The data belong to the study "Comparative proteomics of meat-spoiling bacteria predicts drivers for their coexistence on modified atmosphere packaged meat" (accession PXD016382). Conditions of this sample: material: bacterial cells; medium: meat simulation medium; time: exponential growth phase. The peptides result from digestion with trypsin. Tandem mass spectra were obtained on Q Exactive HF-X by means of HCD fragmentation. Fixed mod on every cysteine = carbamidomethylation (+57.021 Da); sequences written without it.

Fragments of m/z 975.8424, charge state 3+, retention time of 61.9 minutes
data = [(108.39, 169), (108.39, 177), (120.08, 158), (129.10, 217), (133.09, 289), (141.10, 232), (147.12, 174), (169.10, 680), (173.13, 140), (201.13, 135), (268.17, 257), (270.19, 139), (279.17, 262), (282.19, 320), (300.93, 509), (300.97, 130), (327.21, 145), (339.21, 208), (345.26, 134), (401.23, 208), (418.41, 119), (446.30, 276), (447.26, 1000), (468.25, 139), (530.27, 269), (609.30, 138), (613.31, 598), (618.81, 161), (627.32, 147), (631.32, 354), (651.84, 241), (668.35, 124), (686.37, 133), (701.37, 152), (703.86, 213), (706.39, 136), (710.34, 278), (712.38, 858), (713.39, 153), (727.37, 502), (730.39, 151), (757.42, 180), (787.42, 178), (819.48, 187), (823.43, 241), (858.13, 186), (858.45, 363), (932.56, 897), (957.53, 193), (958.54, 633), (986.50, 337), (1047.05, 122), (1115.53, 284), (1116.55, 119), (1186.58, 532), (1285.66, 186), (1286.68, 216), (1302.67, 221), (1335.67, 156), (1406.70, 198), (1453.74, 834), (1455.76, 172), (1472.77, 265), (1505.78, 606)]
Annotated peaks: y1 +K = 147.12; y5 = 609.30; y6 +T = 710.34; y7 +L = 823.43; y8 +Y = 986.50; y9 +E = 1115.53; y10 +A = 1186.58; y11 +V = 1285.66; y13 +PA = 1453.74; y13^2 = 727.37; b2 +SL = 201.13; b12 = 1302.67; b12^2 = 651.84; b13^2 +V = 701.37; b14 +A = 1472.77; y1-H2O = 129.10; b14-NH3 = 1455.76; a2 = 173.13; internal VAP = 268.17; internal VAPA = 339.21; internal PAVAE = 468.25; immonium F = 120.08
Best hit: SLNNSSIKESLEVAPAVAEYLTFDAEK
Match confidence: 0.90
Other candidates: none found
Mods: none; Formula: C129H205N31O46; Theoretical neutral mass: 2924.4655 Da; Precursor error: +13.6 ppm; Bond coverage: 12 of 26; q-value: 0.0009; Source protein: Small ribosomal subunit protein uS4 (rpsD, A0A1D2KMZ7); Taxon: Brochothrix thermosphacta; Neutral mass: 2924.505 Da; Residues whose order the peaks leave open: S1-L2, N3-E12, P15-A16, F23-E26